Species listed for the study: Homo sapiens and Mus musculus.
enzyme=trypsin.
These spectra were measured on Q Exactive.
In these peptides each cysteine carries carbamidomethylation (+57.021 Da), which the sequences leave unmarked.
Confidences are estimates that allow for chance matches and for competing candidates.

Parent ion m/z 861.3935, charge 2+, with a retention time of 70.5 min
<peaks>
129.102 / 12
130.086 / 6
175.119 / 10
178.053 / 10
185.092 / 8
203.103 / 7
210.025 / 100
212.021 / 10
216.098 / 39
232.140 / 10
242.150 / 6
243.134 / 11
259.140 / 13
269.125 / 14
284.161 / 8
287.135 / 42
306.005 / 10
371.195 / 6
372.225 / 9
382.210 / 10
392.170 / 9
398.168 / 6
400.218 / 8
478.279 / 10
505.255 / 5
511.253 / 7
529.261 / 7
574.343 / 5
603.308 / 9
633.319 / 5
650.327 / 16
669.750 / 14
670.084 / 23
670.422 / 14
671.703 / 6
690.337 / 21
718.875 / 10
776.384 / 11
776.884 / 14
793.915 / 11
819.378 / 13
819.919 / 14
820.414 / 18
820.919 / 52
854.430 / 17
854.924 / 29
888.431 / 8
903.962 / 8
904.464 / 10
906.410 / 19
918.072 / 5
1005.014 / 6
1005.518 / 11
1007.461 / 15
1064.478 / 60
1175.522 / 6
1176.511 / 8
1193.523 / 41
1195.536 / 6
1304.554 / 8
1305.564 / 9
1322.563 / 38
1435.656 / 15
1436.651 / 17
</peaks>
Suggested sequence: SAGALEEGTSEGQLCGR 99%
Modifications: only the fixed ones | Monoisotopic mass: 1720.7686 Da | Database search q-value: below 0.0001 | Species: Homo sapiens | Order taken from the database: S1-G3
Annotated peaks:
ion	m/z
y1 +R	175.119
y2 +G	232.140
y3 +C	392.170
y4 +L	505.255
y5 +Q	633.319
y6 +G	690.337
y7 +E	819.378
y8 +S	906.410
y9 +T	1007.461
y10 +G	1064.478
y11 +E	1193.523
y12 +E	1322.563
y13 +L	1435.656
b3 +SAG	216.098
b4 +A	287.135
b5 +L	400.218
b6 +E	529.261
y11-H2O	1175.522
y12-H2O	1304.554
b4-H2O	269.125
b5-H2O	382.210
b6-H2O	511.253
a4	259.140
a5	372.225
int. QL	242.150
int. LE	243.134
int. GALE	371.195
y12-H2O isotope	1305.564
y13 isotope	1436.651